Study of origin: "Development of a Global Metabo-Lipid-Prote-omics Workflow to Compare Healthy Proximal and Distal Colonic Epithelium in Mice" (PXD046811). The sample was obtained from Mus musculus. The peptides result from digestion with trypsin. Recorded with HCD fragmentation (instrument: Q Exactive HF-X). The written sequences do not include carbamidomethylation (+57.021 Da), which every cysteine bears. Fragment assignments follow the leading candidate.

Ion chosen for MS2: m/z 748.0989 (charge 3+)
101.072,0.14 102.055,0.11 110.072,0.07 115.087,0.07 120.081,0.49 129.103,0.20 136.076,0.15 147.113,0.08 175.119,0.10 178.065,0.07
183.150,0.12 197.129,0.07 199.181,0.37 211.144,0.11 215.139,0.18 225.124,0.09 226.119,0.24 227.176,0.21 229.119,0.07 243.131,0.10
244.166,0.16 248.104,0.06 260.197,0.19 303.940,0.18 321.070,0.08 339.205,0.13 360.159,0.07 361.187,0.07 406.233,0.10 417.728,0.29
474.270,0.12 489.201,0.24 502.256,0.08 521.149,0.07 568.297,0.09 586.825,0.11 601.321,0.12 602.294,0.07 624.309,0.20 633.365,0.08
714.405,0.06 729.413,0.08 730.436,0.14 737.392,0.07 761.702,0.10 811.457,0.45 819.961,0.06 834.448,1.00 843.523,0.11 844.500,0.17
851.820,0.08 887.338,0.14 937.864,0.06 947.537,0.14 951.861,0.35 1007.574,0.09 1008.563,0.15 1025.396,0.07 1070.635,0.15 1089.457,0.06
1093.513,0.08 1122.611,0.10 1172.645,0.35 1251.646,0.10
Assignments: imm. Q 101.072, imm. F 120.081, y1 175.119, int. LP-CO 183.150, int. IT-H2O 197.129, a2 199.181, int. LP 211.144, int. IT 215.139, int. PQ 226.119, b2 227.176, int. GW(kyn) 248.104, int. LPQ 339.205, int. LGW(kyn) 361.187, y7++ 417.728, b4 474.270, y10++ 586.825, y5 624.309, y6 737.392, y7 834.448, y8 947.537, y17++ 1008.563, b9 1070.635, y10 1172.645
Putative peptide: LLGW(kyn)IQNKLPQLPITNFSR (0.40)